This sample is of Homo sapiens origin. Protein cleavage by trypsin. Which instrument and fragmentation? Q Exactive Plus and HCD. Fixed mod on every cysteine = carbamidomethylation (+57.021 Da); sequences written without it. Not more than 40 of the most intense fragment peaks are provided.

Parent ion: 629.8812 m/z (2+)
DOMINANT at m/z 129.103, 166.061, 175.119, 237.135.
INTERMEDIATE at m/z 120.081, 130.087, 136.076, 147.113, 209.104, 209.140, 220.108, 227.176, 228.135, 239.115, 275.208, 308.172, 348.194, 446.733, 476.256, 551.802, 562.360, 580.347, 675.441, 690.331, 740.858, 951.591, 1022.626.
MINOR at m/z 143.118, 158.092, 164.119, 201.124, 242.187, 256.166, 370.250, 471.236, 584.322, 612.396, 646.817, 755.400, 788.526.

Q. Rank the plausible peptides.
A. VHAYIISSLKK [confident]

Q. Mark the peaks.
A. 129.103 y1-H2O, 130.087 y1-NH3, 136.076 Imm-Y, 147.113 y1, 201.124 int. IS, 209.104 int. HA, 209.140 a2, 227.176 int. II, 237.135 b2, 242.187 int. LK, 275.208 y2, 308.172 b3, 348.194 int. AYI, 471.236 b4, 562.360 y5, 580.347 y10++, 584.322 b5, 675.441 y6, 788.526 y7, 951.591 y8, 1022.626 y9

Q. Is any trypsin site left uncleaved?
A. 1, located after K10.